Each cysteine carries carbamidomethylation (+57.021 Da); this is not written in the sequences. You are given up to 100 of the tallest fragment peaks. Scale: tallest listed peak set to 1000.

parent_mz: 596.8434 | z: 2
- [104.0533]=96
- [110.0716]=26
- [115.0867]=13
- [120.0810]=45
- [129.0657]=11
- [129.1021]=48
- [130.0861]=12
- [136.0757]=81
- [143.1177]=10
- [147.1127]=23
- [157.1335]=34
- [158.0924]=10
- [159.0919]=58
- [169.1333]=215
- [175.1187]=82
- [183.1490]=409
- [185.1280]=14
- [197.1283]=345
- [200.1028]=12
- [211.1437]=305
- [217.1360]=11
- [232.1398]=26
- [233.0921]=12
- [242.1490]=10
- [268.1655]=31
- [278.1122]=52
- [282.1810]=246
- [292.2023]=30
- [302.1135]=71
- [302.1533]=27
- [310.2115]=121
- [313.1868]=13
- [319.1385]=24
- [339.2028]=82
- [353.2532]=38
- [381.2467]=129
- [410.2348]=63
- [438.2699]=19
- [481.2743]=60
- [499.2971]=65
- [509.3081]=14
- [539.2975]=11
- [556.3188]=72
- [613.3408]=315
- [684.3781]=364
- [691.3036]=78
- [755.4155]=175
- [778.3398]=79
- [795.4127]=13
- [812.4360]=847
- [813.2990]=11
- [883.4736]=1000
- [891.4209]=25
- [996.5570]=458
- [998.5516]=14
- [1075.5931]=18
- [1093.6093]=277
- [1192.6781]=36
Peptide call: VPLAGAAGGPGIGR
Reliability: 99%
Modified residues: none; Calculated monoisotopic mass: 1191.6724 Da; Error: -0.1 ppm; Share of listed intensity explained: 87%; Cleavages seen: 11 of 13; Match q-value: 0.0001; Protein: Small nuclear ribonucleoprotein-associated proteins B and B' (SNRPB, P14678); Position in protein: 95-108; Species: Homo sapiens; Measured neutral mass: 1191.672 Da
Explained peaks: y1 175.1187, y2 232.1398, y5 499.2971, y6 556.3188, y7 613.3408, y8 684.3781, y9 755.4155, y10 812.4360, y11 883.4736, y12 996.5570, y13 1093.6093, b2 197.1283, b3 310.2115, b4 381.2467, b5 438.2699, b6 509.3081, y1-NH3 158.0924, y6-NH3 539.2975, y10-NH3 795.4127, b3-H2O 292.2023, a2 169.1333, a4 353.2532, prec 1192.6781, internal-AG 129.0657, internal-LA-CO 157.1335, internal-PL-CO 183.1490, internal-LA 185.1280, internal-AGA 200.1028, internal-PL 211.1437, internal-LAG 242.1490, internal-PGI 268.1655, internal-PLA 282.1810, internal-LAGA 313.1868, internal-PLAG 339.2028, internal-PLAGAA 481.2743

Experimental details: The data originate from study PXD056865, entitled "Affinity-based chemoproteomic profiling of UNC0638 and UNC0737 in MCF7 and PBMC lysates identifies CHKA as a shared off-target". The sample was taken from Homo sapiens. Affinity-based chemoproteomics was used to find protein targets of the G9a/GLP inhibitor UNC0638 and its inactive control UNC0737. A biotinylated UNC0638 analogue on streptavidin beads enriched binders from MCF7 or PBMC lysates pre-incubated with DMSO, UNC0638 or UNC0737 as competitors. Sample details: strain: MCF7; material: whole cell lysate; extract: affinity pull-down on immobilised UNC0965 (biotinylated UNC0638). The digesting enzyme was trypsin. The experiment used Q Exactive as its mass spectrometer. Note that fragments of known charge are reported as if singly charged.